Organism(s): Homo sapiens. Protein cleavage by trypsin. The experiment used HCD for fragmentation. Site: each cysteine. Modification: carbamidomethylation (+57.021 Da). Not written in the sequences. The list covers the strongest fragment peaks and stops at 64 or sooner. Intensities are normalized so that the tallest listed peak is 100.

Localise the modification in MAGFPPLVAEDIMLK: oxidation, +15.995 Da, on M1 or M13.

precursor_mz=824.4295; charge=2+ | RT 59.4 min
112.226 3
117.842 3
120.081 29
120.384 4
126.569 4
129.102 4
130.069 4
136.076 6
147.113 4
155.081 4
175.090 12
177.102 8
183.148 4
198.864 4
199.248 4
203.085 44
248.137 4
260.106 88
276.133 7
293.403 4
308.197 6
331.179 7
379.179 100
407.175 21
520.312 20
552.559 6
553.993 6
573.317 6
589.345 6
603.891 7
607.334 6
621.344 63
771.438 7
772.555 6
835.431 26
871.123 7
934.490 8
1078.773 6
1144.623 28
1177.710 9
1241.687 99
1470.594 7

The modification lies on M13, hence MAGFPPLVAEDIM(+15.99)LK. On the basis of b3 at 260.106, y11²⁺ at 621.344 and y11 at 1241.687, the site that fits is M13, not M1.

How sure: 99%
Matched peaks: 120.081 is imm F, 129.102 is y1-H2O, 147.113 is y1, 175.090 is a2, 203.085 is b2, 260.106 is b3, 276.133 is int. AGF, 308.197 is int. PPL, 379.179 is a4, 407.175 is b4, 520.312 is y4, 589.345 is y11-CH4SO²⁺, 621.344 is y11²⁺, 835.431 is y7, 934.490 is y8, 1144.623 is y10, 1241.687 is y11